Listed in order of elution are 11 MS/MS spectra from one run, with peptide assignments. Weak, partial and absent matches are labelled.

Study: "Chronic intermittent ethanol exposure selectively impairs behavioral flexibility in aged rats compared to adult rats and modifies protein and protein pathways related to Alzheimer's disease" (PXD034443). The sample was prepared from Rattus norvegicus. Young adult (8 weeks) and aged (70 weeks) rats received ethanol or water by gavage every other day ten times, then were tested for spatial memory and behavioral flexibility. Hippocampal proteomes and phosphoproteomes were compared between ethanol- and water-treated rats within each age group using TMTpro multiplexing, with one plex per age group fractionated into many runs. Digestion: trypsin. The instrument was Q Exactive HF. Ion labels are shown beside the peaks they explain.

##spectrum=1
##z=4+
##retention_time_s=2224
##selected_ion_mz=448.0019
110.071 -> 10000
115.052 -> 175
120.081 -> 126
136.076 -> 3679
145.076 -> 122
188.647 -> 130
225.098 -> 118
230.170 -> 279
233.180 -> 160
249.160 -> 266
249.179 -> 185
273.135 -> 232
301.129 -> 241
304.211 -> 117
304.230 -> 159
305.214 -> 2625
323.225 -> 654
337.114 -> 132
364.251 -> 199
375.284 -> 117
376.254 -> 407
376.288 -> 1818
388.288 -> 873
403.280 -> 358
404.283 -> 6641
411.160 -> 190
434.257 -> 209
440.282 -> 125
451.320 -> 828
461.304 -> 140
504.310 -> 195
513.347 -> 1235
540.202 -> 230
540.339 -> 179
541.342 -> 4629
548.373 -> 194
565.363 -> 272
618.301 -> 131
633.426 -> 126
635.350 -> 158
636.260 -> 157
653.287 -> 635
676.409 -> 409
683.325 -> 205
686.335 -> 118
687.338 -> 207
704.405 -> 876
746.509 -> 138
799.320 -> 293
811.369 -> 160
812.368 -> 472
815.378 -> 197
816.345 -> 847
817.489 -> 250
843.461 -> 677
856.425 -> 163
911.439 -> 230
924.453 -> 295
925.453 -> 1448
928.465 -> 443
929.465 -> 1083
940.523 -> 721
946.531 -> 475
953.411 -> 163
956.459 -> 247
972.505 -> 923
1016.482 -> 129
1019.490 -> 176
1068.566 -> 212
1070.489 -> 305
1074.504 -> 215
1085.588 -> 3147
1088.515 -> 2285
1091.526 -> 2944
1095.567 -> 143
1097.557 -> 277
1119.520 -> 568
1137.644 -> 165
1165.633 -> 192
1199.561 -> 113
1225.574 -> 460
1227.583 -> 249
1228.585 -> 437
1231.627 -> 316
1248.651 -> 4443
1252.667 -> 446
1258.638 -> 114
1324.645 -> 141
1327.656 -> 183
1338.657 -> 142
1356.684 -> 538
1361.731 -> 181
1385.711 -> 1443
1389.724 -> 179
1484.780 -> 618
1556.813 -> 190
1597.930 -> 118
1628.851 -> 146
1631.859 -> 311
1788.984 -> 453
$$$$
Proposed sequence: no confident match
Observed mass: 1787.978 Da

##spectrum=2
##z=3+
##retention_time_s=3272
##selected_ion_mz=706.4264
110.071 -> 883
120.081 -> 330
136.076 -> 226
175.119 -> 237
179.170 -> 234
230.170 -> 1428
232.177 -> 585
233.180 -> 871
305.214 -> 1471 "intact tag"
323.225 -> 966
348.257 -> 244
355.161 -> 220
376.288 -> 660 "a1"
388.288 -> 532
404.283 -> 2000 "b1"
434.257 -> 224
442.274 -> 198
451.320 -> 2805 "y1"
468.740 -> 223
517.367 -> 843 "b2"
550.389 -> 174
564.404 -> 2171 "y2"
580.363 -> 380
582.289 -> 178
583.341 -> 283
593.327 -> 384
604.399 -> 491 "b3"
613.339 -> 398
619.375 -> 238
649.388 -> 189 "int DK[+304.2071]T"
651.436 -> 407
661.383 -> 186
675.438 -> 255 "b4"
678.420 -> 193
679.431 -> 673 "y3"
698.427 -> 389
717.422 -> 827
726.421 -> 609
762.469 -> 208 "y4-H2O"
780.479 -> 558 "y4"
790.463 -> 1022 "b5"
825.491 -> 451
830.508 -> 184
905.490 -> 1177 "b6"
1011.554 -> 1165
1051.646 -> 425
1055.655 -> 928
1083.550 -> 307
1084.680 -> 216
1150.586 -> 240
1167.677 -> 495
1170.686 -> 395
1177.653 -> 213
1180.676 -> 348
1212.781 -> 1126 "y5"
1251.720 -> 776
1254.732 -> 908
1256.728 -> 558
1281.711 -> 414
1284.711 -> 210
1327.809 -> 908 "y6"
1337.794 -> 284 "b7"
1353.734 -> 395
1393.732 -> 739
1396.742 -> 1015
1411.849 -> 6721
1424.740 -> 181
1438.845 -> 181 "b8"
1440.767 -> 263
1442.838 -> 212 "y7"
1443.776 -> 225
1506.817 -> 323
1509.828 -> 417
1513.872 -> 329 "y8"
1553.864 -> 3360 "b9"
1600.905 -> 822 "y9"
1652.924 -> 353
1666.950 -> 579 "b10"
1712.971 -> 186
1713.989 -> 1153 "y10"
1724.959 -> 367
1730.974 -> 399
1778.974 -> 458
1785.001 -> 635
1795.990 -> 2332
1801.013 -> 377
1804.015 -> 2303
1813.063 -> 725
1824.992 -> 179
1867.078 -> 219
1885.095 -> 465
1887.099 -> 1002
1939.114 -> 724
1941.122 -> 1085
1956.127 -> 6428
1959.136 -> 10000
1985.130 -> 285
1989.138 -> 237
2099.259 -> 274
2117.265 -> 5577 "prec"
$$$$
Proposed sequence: [+304.2071]-VLSADDK[+304.2071]TN[+0.9840]IK[+304.2071] [99%]
Modifications: a TMTpro tag on the N-terminus, a TMTpro tag on K7, deamidation on N9 and a TMTpro tag on K11 | Formula: C75[13C]21H164N16[15N]6O29 | Observed mass: 2116.257 Da

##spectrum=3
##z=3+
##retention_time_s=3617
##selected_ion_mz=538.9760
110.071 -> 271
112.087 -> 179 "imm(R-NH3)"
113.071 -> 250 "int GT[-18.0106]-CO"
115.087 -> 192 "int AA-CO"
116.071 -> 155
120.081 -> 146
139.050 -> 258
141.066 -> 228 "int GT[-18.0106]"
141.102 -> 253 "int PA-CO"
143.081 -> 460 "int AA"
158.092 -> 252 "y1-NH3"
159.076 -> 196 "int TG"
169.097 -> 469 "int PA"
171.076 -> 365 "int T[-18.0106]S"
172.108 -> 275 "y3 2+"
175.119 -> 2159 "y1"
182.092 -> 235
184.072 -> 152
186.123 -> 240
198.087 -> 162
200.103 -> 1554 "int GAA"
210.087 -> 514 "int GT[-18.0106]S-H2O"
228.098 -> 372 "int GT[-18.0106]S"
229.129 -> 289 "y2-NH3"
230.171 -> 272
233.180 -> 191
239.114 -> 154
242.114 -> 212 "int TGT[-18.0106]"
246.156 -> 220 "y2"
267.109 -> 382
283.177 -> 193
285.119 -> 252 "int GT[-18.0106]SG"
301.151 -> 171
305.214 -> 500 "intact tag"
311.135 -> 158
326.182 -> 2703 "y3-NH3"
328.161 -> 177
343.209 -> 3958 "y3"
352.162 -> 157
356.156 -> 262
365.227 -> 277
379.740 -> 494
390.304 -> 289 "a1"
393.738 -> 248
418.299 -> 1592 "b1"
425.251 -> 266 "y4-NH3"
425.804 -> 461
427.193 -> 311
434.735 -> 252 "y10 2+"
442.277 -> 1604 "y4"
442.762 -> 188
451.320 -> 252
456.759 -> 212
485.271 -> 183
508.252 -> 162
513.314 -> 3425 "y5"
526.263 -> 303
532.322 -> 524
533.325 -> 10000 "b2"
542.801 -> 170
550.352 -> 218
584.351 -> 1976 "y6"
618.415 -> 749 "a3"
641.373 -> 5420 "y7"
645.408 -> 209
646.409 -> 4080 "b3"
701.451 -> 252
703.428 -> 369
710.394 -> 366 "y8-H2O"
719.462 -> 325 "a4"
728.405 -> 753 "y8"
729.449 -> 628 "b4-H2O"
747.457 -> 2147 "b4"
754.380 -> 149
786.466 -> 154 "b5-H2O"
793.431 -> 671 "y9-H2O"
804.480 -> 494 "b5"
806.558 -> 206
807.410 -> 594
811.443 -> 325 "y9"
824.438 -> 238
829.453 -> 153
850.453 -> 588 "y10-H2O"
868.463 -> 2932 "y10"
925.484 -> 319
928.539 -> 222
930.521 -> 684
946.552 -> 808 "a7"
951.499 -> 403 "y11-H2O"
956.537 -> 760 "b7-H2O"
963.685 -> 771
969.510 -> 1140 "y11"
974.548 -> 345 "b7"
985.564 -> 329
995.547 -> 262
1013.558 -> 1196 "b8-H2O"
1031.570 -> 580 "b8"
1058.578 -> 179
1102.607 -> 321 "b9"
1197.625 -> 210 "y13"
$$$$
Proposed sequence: [+304.2071]-LDLTGT[-18.0106]SGAAVPAR [85%]; alternatively something else [15%]
Modifications: a TMTpro tag on the N-terminus and dehydration on T6 | Formula: C64[13C]7H120N18[15N]2O22 | Observed mass: 1613.906 Da

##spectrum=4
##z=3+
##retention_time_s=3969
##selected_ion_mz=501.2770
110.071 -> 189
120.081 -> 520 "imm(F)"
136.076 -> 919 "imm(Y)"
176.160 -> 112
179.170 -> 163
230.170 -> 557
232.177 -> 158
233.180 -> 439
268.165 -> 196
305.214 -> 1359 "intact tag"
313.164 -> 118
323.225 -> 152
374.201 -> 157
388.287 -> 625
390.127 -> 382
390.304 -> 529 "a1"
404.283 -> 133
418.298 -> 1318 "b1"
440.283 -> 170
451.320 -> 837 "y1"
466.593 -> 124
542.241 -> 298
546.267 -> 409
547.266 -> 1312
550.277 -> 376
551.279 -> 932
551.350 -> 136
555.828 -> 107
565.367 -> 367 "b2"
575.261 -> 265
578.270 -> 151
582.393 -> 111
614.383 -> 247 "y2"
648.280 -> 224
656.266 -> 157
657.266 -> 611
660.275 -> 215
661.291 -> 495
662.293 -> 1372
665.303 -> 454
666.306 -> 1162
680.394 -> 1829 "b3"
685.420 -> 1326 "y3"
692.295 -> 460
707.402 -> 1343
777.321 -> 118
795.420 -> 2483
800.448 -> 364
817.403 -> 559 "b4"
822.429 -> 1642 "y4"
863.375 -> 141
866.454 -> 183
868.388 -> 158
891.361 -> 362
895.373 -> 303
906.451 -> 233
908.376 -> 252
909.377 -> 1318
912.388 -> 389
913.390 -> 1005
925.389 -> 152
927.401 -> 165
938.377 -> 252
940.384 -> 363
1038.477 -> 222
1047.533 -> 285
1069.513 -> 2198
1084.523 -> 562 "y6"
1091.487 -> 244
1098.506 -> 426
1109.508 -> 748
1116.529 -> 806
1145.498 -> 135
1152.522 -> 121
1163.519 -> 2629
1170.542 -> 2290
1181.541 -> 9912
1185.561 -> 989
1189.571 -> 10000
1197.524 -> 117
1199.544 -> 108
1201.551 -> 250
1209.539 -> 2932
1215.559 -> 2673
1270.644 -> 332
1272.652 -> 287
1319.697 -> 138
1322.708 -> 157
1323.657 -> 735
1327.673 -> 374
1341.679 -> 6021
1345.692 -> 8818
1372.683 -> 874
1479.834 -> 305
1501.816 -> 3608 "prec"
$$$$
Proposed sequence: [+304.2071]-IFDDAYK[+304.2071] with a sodium ion in place of a proton (+21.982 Da) (unlocalised) [40%]; alternatively something else [60%]
Observed mass: 1500.809 Da

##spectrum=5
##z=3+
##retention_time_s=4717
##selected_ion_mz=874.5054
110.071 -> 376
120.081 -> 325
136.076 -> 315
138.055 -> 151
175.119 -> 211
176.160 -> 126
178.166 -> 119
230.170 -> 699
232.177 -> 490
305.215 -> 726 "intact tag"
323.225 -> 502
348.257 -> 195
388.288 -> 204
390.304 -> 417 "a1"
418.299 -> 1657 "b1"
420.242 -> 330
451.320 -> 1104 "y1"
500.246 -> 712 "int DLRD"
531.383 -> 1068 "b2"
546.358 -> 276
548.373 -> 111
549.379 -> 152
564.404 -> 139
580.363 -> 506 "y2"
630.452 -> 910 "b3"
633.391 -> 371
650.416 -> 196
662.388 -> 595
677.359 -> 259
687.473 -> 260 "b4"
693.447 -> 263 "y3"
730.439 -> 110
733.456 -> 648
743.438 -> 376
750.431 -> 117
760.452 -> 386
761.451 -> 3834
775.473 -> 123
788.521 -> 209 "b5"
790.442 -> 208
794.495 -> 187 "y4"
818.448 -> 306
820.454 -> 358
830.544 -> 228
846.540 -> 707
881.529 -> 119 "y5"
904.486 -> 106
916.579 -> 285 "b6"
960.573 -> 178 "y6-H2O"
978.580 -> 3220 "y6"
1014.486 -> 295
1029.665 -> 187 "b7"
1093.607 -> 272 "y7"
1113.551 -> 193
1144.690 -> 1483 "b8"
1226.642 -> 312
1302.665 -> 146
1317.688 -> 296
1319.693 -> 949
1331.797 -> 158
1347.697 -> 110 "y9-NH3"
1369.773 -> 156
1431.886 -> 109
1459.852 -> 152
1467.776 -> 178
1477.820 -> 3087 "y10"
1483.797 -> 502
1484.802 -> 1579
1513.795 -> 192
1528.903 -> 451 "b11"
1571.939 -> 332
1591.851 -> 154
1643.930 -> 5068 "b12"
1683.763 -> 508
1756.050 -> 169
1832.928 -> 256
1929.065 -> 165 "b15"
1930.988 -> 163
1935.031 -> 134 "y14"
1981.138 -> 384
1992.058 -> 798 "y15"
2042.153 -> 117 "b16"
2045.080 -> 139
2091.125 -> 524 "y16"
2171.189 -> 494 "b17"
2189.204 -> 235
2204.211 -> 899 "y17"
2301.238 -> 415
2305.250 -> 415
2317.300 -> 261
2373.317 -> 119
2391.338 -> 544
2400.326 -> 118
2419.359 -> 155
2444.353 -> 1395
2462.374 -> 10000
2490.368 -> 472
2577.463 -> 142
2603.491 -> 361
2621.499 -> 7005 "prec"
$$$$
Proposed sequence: [+304.2071]-LLVGTQIDLRDDPSTIEK[+304.2071] [99%]
Modifications: a TMTpro tag on the N-terminus and a TMTpro tag on K18 | Formula: C103[13C]14H199N25[15N]4O37 | Observed mass: 2620.494 Da

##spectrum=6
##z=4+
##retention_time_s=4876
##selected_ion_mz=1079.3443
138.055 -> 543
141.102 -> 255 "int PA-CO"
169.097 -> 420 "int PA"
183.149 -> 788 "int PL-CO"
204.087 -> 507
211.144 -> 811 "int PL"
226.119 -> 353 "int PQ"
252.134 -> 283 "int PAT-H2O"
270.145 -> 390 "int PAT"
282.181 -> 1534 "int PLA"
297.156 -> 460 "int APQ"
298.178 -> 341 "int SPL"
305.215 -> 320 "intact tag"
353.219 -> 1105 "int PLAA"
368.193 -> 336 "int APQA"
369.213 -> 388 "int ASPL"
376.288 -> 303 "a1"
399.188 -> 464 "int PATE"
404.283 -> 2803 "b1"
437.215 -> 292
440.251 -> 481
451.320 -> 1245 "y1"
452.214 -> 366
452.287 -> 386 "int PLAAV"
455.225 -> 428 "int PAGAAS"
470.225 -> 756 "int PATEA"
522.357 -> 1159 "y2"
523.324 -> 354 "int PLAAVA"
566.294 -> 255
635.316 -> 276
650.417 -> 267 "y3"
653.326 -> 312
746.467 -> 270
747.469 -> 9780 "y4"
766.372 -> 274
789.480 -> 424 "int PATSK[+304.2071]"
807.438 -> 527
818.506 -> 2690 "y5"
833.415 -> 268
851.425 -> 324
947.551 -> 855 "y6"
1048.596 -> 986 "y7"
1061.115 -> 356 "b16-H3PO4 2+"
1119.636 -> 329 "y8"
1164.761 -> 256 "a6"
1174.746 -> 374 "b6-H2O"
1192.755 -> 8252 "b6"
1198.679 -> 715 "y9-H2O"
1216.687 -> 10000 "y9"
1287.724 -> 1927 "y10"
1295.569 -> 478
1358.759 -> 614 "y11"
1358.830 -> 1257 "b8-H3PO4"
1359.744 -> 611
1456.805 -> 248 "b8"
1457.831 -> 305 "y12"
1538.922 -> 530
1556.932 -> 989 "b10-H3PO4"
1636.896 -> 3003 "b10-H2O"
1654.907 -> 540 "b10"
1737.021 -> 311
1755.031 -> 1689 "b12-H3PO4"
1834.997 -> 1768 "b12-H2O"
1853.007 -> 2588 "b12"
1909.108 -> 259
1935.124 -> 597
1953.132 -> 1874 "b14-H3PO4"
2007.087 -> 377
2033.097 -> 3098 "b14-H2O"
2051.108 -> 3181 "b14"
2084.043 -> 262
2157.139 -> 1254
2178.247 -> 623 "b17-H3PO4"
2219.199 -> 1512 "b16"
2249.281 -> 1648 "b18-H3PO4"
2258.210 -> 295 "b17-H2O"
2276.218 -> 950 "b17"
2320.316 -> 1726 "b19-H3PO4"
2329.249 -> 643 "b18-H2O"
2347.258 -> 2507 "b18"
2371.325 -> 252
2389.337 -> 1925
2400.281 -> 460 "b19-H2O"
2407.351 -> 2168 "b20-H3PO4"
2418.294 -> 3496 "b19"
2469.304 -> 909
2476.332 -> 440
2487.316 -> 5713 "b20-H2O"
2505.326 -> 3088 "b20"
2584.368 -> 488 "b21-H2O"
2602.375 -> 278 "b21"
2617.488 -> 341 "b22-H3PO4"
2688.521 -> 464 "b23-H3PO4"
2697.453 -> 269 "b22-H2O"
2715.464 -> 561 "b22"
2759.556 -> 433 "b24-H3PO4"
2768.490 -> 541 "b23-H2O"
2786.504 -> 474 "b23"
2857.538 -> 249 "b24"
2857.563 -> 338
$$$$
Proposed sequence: [+304.2071]-VPATSK[+304.2071]PS[+79.9663]PTPTPTPAGAASPLAAVAAPATEAPQAK[+304.2071] [95%]
Modifications: a TMTpro tag on the N-terminus, a TMTpro tag on K6, phosphorylation on S8 and a TMTpro tag on K36 | Formula: C171[13C]21H317N42[15N]6O60P | Observed mass: 4313.348 Da

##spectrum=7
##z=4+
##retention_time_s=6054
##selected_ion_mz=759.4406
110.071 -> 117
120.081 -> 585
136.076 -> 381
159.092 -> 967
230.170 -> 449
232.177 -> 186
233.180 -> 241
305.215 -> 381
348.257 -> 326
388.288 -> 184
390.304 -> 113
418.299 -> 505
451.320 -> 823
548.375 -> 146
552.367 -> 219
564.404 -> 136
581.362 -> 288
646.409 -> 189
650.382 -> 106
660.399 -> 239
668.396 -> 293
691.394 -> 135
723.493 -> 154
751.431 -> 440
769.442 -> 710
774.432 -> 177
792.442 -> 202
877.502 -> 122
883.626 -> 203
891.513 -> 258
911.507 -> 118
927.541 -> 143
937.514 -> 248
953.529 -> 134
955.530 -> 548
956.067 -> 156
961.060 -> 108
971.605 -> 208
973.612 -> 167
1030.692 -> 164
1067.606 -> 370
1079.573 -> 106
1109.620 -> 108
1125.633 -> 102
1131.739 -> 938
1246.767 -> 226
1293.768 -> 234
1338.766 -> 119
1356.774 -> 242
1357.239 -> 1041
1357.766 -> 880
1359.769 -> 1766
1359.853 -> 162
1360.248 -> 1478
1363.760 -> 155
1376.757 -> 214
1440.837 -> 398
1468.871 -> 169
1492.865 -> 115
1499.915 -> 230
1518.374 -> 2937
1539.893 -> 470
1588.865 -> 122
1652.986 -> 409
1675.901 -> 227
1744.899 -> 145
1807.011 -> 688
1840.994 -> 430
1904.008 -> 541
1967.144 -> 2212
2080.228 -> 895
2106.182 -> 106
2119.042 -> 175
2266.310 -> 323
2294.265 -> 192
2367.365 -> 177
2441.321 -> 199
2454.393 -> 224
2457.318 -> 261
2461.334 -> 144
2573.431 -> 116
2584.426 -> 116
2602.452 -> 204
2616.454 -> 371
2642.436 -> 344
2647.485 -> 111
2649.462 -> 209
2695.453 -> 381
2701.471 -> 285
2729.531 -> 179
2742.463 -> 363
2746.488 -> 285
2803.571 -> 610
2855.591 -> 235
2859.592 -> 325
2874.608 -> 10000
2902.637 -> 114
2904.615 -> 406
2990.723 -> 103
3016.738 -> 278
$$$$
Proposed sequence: none found
Observed mass: 3033.733 Da

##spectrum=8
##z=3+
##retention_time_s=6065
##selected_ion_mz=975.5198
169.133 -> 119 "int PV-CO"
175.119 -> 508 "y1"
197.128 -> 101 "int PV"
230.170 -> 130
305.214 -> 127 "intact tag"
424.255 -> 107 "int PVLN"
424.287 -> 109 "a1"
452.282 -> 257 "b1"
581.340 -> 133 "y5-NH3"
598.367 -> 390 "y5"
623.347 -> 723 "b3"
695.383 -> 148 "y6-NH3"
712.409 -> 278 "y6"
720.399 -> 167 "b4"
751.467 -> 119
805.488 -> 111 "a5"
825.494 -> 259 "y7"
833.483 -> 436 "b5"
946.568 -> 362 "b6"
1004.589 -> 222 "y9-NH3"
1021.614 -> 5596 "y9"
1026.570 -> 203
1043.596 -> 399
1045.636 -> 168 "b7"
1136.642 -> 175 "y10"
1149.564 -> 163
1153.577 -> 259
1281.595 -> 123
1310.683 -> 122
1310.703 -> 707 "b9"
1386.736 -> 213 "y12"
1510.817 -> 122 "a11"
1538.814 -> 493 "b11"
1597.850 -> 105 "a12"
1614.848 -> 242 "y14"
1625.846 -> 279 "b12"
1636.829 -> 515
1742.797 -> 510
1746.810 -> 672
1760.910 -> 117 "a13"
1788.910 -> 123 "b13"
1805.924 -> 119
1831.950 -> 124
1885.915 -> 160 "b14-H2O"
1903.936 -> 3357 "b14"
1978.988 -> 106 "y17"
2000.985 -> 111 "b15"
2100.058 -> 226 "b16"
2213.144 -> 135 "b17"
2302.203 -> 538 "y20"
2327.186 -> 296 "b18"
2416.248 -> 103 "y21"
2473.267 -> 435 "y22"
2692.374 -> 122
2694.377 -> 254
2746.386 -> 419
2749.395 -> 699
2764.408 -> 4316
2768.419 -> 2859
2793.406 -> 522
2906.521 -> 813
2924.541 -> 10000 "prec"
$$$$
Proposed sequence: [+304.2071]-FGNPLLVQDVESYDPVLNPVLNR plus a sodium ion in place of a proton (+21.982 Da), site not determined [90%]
Observed mass: 2923.538 Da

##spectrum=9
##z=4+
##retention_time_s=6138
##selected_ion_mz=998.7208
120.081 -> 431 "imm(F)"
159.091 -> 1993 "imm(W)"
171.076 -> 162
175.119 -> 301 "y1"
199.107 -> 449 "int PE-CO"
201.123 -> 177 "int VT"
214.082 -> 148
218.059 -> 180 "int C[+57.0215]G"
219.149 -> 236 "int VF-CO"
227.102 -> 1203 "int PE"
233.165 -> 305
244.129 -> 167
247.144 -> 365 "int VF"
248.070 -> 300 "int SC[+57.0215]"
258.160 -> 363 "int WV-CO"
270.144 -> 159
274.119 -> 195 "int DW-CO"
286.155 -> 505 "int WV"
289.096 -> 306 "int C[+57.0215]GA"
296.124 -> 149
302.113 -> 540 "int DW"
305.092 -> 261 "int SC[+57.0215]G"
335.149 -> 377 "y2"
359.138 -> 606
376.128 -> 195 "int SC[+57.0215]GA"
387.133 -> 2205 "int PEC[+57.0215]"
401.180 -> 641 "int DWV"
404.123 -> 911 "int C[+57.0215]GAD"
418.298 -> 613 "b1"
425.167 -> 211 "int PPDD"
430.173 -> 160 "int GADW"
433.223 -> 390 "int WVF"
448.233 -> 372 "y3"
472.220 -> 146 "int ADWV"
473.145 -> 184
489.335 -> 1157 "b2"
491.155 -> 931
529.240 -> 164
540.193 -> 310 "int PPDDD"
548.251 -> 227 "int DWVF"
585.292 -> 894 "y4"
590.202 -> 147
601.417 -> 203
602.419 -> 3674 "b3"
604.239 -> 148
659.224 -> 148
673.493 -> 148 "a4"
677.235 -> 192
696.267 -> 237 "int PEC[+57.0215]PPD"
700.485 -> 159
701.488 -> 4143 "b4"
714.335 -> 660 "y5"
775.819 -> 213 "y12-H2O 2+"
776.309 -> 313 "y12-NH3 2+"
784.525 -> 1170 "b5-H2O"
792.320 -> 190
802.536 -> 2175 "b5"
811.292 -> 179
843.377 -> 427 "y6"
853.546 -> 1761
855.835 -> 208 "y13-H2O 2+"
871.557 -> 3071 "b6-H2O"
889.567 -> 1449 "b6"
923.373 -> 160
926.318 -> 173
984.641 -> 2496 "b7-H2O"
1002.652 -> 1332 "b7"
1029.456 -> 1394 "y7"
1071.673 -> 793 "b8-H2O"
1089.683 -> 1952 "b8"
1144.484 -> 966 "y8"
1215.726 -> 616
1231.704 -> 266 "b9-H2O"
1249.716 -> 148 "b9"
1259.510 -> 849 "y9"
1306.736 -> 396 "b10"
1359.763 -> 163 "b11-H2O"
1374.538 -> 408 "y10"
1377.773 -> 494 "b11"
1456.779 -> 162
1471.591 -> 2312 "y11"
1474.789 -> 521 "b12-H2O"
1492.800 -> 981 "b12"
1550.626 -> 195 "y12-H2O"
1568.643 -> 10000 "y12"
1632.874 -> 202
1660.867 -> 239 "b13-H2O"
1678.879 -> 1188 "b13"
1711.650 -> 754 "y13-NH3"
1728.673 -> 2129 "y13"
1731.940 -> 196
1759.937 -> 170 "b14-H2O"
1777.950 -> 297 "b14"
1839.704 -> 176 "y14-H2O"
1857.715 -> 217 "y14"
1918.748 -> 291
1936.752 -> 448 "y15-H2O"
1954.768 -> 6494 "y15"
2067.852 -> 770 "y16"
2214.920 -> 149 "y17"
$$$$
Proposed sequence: [+304.2071]-LALVTSLSC[+57.0215]GADWVFIPEC[+57.0215]PPDDDWEEHLC[+57.0215]R [99%]
Modifications: a TMTpro tag on the N-terminus, carbamidomethylation on C9, carbamidomethylation on C19 and carbamidomethylation on C30 | Formula: C170[13C]7H264N42[15N]2O55S3 | Observed mass: 3990.854 Da

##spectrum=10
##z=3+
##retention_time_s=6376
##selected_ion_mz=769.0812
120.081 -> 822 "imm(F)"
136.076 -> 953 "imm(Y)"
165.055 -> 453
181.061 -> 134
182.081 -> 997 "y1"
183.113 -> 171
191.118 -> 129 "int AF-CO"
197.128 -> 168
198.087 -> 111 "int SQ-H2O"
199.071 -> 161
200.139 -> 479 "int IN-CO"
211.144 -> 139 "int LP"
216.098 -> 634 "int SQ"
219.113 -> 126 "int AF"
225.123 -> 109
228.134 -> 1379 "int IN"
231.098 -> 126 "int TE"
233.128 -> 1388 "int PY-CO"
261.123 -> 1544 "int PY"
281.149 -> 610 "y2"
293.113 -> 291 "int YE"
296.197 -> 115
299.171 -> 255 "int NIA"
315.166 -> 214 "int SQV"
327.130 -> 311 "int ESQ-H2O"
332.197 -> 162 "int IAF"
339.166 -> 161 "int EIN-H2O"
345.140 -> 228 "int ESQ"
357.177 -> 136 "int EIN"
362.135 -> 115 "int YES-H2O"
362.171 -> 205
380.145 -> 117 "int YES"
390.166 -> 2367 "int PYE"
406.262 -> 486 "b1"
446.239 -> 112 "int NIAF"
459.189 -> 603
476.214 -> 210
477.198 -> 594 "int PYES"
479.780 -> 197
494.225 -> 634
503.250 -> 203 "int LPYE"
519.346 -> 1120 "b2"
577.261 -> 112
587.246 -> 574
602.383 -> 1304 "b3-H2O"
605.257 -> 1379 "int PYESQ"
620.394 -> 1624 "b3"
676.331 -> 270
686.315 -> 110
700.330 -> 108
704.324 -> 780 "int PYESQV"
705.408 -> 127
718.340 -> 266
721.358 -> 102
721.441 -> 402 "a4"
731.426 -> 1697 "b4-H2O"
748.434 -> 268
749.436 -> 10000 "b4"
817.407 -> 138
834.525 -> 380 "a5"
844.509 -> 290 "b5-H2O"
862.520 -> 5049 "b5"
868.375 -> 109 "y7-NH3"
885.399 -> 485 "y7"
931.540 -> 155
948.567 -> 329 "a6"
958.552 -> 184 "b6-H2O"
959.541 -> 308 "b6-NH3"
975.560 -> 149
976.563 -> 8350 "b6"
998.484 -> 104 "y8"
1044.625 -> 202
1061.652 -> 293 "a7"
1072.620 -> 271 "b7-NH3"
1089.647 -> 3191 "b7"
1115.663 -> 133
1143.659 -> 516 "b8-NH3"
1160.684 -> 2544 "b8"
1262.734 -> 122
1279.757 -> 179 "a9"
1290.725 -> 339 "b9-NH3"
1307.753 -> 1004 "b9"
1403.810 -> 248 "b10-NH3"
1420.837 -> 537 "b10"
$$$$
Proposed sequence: [+304.2071]-TLTEINIAFLPYESQVY [99%]
Modifications: a TMTpro tag on the N-terminus | Formula: C102[13C]7H166N20[15N]2O32 | Observed mass: 2304.222 Da

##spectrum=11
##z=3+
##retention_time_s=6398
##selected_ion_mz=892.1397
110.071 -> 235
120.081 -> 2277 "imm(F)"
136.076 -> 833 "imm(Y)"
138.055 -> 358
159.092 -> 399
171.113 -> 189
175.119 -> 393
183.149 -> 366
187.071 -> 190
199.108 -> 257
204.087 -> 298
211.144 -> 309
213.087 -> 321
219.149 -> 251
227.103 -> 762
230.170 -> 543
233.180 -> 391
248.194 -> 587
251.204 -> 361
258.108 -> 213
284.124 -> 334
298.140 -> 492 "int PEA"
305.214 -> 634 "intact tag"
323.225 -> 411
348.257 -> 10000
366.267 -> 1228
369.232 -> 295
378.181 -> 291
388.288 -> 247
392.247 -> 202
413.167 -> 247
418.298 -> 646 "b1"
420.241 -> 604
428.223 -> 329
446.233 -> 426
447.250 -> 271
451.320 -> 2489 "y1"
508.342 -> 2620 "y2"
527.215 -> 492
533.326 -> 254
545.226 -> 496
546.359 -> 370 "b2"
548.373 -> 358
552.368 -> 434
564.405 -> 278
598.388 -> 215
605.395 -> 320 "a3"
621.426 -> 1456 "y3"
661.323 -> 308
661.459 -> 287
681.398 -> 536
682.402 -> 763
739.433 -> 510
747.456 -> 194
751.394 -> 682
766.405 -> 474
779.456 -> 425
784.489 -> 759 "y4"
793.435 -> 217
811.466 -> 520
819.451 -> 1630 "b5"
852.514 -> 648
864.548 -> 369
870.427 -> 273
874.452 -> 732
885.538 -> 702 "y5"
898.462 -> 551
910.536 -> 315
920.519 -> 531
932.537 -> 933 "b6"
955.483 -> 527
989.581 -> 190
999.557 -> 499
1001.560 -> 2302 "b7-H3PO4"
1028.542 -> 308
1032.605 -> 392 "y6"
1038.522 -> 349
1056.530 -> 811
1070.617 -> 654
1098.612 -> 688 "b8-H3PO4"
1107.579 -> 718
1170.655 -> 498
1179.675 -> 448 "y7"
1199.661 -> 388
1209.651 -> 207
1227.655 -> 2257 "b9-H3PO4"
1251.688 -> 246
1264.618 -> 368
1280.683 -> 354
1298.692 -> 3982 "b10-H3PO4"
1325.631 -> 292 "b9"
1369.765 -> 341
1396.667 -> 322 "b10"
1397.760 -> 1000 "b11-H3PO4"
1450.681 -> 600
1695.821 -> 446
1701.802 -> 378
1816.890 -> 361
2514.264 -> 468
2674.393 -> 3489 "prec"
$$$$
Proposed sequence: [+304.2071]-LQSGELS[+79.9663]PEAVFFTYLGK[+304.2071] [98%]
Modifications: a TMTpro tag on the N-terminus, phosphorylation on S7 and a TMTpro tag on K18 | Formula: C109[13C]14H191N22[15N]4O37P | Observed mass: 2673.397 Da